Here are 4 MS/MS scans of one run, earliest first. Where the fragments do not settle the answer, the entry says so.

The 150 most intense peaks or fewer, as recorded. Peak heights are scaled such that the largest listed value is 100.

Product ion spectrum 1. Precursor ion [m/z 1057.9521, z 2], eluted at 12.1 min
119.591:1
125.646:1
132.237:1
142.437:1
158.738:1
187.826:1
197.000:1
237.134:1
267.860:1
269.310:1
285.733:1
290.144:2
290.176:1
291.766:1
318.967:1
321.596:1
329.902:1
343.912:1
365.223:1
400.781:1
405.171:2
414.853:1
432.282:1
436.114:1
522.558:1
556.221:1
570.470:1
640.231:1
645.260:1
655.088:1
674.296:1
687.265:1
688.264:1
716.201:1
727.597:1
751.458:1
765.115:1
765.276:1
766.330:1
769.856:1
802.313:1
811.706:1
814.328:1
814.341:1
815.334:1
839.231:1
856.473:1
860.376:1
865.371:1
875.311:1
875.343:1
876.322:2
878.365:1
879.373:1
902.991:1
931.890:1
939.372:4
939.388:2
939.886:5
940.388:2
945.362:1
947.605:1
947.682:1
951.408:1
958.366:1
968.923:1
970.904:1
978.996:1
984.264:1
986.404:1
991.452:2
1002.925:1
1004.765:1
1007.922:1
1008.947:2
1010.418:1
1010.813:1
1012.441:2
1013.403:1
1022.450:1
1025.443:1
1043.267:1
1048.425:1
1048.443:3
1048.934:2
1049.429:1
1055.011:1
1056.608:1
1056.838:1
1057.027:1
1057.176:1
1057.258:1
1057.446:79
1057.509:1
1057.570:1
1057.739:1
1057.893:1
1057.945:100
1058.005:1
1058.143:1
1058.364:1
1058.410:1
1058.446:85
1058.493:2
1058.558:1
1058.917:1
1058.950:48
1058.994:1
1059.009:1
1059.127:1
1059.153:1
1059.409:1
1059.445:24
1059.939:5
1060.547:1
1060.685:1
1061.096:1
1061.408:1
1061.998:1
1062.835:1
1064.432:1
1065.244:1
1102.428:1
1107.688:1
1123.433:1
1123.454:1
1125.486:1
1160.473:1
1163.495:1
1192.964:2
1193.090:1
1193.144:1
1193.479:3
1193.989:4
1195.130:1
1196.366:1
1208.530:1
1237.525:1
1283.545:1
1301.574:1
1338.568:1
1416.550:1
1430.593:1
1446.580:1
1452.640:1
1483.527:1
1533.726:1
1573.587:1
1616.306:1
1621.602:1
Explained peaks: none
Rank 1: no peptide assigned
Some peaks fit a peptide that may have been co-isolated: VHKEC(cam)C(cam)HGDLLEC(cam)ADDR, charge 2, m/z 1057.45; its peaks: b2 237.134, y2 290.144, y3 405.171, b6 814.328, y7 878.365, y8 991.452, y10 1163.495

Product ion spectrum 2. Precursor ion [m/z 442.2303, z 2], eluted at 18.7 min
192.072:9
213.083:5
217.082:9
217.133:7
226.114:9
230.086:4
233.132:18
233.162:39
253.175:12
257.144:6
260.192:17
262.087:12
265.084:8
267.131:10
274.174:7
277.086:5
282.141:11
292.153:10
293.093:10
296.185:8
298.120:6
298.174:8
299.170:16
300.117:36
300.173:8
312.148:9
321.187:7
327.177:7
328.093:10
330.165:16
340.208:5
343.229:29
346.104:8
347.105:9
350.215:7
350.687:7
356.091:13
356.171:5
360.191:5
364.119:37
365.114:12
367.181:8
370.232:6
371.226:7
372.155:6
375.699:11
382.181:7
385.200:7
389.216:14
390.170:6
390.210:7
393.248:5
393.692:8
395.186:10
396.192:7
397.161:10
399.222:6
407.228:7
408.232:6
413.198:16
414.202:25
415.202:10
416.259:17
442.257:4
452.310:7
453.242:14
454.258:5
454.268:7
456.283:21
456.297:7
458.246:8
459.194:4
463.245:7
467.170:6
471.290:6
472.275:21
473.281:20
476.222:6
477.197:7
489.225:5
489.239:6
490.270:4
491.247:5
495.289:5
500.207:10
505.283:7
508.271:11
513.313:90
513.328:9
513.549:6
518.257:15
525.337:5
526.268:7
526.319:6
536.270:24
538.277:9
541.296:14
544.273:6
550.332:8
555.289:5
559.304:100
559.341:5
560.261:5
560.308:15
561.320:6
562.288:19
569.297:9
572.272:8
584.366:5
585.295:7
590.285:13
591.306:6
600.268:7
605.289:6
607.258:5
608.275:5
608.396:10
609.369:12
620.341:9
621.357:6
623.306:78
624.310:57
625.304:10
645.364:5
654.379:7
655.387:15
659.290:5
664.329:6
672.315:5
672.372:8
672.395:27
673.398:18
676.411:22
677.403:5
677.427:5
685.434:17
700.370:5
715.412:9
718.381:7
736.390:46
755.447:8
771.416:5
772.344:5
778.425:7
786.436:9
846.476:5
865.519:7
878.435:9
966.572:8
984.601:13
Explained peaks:
- a2, 233.162
- y2, 260.192
- y5++, 312.148
- y3-CH4SO, 343.229
- y3-H2O, 389.216
- y3-NH3, 390.210
- y3, 407.228
- y4-CH4SO, 472.275
- y4-H2O, 518.257
- y4, 536.270
- y5-CH4SO, 559.304
- y5-CH4SO isotope, 560.308
- y5-H2O, 605.289
- y5, 623.306
- y5 isotope, 624.310
- y6-H2O, 718.381
- y6, 736.390
Rank 1: FLSEM(ox)LK (90%)
Elemental formula: C40H66N8O12S
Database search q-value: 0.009
Species: Mus musculus
Residues whose order the peaks leave open: L6-K7

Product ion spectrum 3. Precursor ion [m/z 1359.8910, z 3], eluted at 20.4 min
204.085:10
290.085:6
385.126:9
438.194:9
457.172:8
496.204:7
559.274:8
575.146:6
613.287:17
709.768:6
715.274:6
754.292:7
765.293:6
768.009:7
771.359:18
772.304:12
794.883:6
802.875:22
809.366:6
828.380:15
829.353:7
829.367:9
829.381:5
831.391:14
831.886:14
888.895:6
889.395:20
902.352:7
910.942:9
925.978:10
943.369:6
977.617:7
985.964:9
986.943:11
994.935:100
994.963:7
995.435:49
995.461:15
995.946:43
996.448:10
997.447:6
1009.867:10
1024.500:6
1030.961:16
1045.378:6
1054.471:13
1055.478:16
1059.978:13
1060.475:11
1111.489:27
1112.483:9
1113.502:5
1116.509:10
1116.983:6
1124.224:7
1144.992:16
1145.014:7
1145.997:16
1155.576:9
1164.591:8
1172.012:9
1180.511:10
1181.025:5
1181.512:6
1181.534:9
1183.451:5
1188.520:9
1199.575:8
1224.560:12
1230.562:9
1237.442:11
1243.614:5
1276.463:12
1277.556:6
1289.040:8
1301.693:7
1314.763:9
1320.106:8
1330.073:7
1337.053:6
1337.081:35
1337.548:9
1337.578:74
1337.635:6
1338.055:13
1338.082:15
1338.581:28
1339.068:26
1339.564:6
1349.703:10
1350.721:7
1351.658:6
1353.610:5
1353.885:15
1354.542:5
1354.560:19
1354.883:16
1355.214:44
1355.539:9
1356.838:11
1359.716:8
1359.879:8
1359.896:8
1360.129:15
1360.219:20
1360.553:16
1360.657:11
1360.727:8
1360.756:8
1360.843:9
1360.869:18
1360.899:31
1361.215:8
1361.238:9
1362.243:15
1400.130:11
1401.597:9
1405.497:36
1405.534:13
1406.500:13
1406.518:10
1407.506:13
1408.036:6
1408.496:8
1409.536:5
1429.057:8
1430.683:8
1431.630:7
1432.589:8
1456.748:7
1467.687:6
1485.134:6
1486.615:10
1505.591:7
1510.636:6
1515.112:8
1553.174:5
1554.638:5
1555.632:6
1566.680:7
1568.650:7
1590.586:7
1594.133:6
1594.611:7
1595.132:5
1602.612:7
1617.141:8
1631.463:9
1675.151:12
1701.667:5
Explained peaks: none
Rank 1: not identified

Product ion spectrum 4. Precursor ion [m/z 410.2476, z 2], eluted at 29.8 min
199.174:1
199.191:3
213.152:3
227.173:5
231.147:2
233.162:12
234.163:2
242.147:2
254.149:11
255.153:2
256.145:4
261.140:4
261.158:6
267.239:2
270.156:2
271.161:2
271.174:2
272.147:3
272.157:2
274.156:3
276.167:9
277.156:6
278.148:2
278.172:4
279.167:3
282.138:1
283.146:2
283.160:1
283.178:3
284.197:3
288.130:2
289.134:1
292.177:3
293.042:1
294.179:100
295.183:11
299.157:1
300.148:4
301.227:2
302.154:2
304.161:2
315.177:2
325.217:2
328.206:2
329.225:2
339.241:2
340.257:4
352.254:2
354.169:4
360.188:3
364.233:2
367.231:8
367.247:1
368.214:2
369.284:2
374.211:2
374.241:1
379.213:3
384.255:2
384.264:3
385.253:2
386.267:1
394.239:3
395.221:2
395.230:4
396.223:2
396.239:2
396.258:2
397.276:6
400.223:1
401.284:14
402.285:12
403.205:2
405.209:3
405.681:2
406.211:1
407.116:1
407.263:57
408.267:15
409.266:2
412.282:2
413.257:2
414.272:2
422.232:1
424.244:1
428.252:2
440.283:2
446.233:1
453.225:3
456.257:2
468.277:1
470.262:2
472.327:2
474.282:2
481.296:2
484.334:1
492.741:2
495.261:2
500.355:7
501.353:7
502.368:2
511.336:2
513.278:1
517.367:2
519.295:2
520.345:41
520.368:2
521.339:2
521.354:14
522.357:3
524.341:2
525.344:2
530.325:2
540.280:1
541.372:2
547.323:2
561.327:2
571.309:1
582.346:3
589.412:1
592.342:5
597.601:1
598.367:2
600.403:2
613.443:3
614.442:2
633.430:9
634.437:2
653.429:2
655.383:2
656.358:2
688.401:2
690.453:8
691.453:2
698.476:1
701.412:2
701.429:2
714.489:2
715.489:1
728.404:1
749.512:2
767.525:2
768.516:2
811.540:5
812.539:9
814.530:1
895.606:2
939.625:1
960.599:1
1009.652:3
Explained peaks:
- int II, 227.173
- int LF-CO, 233.162
- int LF-CO isotope, 234.163
- int LF, 261.158
- a3, 272.157
- y2-H2O, 276.167
- y2-NH3, 277.156
- b3-H2O, 282.138
- int GII, 284.197
- y2, 294.179
- y2 isotope, 295.183
- b3, 300.148
- int IIL, 340.257
- int ILF, 374.241
- b4-H2O, 395.230
- int GIIL, 397.276
- y3, 407.263
- y3 isotope, 408.267
- y4, 520.345
- y4 isotope, 521.354
- y4 2nd isotope, 522.357
- y5, 633.430
- y5 isotope, 634.437
- b6-H2O, 655.383
- y6, 690.453
- y6 isotope, 691.453
Rank 1: EGIILFK (90%)
Elemental formula: C40H66N8O10
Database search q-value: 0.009
Species: Mus musculus
Residues whose order the peaks leave open: F6-K7
Probably mixed in: TWKPTLVILR, charge 3, m/z 409.58; its peaks: b2 288.130, y3 401.284, y4 500.355, b4 513.278, y6 714.489, y7 811.540, y8 939.625

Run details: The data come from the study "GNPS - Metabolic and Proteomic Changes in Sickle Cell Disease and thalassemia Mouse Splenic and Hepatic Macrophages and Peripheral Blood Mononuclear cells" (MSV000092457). Sample source (organism): Mus musculus. Protein digestion was performed with trypsin. Instrument = timsTOF Pro 2.